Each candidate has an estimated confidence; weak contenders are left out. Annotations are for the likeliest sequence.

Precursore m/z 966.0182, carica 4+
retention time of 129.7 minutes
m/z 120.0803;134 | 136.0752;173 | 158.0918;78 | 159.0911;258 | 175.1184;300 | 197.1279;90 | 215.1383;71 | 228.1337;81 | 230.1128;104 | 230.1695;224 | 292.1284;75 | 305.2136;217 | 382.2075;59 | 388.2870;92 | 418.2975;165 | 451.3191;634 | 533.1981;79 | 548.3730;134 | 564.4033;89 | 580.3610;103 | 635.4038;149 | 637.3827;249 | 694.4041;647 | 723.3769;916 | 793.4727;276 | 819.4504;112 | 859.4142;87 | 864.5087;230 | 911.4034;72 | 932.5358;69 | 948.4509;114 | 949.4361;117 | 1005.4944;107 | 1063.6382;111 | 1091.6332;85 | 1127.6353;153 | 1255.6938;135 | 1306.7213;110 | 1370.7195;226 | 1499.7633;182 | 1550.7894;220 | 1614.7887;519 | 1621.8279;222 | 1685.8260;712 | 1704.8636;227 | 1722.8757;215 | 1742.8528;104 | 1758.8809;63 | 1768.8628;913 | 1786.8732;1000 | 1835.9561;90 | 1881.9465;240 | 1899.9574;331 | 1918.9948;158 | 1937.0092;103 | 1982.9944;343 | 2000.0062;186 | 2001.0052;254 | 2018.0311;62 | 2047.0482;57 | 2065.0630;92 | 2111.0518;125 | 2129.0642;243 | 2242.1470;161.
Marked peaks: 159.0911: imm(W); 197.1279: int TL-H2O; 215.1383: int TL; 228.1337: int NL; 230.1128: int TQ; 305.2136: tag ion; 451.3191: y1; 580.3610: y2; 637.3827: y3; 694.4041: y4; 793.4727: y5; 864.5087: y6; 1063.6382: b4-CH4SO; 1091.6332: y8; 1127.6353: b4; 1255.6938: b5; 1306.7213: b6-CH4SO; 1370.7195: b6; 1499.7633: b7; 1550.7894: b8-CH4SO; 1614.7887: b8; 1621.8279: b9-CH4SO; 1685.8260: b9; 1722.8757: b10-CH4SO; 1758.8809: a10; 1768.8628: b10-H2O; 1786.8732: b10; 1835.9561: b11-CH4SO; 1881.9465: b11-H2O; 1899.9574: b11; 1937.0092: b12-CH4SO; 1982.9944: b12-H2O; 2001.0052: b12; 2065.0630: b13-CH4SO; 2111.0518: b13-H2O; 2129.0642: b13; 2242.1470: b14
Rank 1: (tmtpro)-K(tmtpro)M(ox)QDQDEDATLTQLATAWVNLAVGGEK(tmtpro) [very strong, 99%]
PTMs: a TMTpro tag on the N-terminus, a TMTpro tag on K1, oxidation on M2 and a TMTpro tag on K27 | Monoisotopic mass: 3860.0448 Da | Intensity explained: 70% | Source protein: Coatomer subunit epsilon (Cope, O89079) | Residues: 171-197 | Protein's organism: Mus musculus | Precursor neutral mass: 3860.044 Da | Residues the ladder does not order: K1-D4, A15-V19, N20-L21

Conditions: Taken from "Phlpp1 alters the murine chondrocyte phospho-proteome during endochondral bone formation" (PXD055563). Sample organism: Mus musculus. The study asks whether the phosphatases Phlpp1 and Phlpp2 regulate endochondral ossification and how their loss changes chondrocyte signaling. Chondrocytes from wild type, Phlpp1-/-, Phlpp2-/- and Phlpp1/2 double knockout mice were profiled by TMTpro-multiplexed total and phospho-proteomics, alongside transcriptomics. Conditions of this sample: material: chondrocytes; extract: total protein (unenriched); fraction: 01. The protease here was trypsin. Mass spectrometer used: Orbitrap Fusion Lumos.